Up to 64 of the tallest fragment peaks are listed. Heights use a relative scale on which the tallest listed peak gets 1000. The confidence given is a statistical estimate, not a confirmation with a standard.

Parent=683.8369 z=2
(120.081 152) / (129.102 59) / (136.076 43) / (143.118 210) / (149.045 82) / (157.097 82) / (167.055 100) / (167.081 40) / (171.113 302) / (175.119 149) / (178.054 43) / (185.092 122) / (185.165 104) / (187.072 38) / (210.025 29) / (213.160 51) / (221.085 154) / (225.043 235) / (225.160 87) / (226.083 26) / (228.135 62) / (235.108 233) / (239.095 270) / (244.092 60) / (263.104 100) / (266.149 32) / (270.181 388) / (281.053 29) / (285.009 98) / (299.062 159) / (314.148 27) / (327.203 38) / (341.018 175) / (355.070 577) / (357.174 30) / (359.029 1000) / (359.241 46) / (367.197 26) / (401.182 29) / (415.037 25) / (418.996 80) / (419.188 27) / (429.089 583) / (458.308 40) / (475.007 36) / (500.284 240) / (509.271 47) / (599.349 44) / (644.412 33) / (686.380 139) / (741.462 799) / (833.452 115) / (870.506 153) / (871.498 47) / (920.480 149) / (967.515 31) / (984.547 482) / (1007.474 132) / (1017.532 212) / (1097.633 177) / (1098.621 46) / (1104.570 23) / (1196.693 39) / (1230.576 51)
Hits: {"DFSPSFSVPVER": 0.99}
Molecular formula: C62H91N15O20 | Error: +2.0 ppm | Intensity explained: 17% | Bond coverage: 8 of 11 | Measured neutral mass: 1365.659 Da
Fragment assignments:
| m/z | ion |
|---|---|
| 175.119 | y1 |
| 500.284 | y4 |
| 599.349 | y5 |
| 686.380 | y6 |
| 833.452 | y7 |
| 920.480 | y8 |
| 1017.532 | y9 |
| 509.271 | y9++ |
| 1104.570 | y10 |
| 263.104 | b2 |
| 235.108 | a2 |
| 120.081 | immonium F |

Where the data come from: The digestion used trypsin. The measurements were made on Orbitrap Fusion. Processing: isotope clusters collapsed and converted to charge 1; other peaks left as measured.